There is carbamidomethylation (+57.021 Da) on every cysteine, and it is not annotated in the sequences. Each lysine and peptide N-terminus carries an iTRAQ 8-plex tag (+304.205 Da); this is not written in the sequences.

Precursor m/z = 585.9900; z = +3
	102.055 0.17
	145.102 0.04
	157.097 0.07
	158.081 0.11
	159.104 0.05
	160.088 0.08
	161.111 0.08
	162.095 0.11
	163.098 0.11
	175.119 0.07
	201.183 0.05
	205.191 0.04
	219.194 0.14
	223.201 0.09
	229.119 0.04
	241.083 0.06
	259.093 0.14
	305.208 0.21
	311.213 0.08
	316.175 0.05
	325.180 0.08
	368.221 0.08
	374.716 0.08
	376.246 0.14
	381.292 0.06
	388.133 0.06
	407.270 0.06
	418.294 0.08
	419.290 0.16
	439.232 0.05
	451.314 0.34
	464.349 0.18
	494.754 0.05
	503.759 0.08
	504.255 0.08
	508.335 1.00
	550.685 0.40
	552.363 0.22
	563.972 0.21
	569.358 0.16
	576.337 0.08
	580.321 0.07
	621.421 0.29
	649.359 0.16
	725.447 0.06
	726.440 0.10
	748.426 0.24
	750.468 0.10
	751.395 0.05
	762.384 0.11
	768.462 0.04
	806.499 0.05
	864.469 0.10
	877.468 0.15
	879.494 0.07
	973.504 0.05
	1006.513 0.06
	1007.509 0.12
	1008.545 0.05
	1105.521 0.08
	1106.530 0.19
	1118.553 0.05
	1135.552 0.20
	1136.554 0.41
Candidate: AW[Oxidation]AVEEEIGK
Match probability: 75%
Other contenders: something unlisted, 25%
Explained peaks: 102.055 imm(E) | 311.213 y3(2+) | 376.246 b1 | 388.133 EEE internal | 451.314 y1 | 508.335 y2 | 580.321 p-NH3(3+) | 621.421 y3 | 649.359 b3 | 748.426 b4 | 750.468 y4 | 877.468 b5 | 879.494 y5 | 1006.513 b6 | 1008.545 y6 | 1135.552 b7

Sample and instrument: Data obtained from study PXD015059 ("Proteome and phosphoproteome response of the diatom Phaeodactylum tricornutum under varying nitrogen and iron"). Derived from Phaeodactylum tricornutum. Sample details: material: cells. Enzyme used for proteolysis: trypsin. Recorded on LTQ Orbitrap Velos.